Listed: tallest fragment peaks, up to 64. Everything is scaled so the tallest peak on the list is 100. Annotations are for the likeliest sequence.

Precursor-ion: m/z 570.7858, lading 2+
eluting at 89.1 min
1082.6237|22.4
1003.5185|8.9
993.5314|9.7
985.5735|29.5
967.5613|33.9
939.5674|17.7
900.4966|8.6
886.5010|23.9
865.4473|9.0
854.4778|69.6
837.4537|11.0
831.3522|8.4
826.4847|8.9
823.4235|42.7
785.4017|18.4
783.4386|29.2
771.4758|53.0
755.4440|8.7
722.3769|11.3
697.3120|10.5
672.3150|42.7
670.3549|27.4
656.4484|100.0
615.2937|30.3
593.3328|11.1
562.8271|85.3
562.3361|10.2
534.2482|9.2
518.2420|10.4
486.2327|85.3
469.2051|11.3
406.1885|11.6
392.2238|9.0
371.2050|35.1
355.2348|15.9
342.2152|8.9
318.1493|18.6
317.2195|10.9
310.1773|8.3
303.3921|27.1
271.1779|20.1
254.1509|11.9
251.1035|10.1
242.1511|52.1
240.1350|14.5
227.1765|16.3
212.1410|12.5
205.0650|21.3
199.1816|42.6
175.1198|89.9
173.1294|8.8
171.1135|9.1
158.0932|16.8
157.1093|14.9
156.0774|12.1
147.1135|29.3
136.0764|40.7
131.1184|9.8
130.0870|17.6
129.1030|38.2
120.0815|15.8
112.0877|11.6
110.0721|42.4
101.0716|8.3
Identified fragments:
F immonium 120.0815
y1-H2O 129.1030
y1-NH3 130.0870
y1 147.1135
b2 205.0650
b3-CH4SO 254.1509
y3 317.2195
b3 318.1493
y5 593.3328
y6 722.3769
y7 823.4235
y9 993.5314
Sequence: M(ox)GLTEFEAVK (probable, 90%)
Share of listed intensity explained: 15% | Cleavages seen: 7 of 9 | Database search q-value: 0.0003 | From protein: Arginine kinase 1 (Argk1, P48610) | Taxon: Drosophila melanogaster | Precursor neutral mass: 1139.557 Da | Residues whose order the peaks leave open: F6-E7, A8-V9
Likely co-fragmented peptide: GALLLGPPGC(cam)GK, charge 2, m/z 570.32; its peaks: b3 242.1511, b4 355.2348, y5 518.2420, y6 615.2937, y7 672.3150, y8 785.4017

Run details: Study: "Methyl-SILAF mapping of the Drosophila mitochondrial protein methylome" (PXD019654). The sample material stems from Drosophila melanogaster. The peptides come from proteins digested with trypsin. Acquired with HCD fragmentation.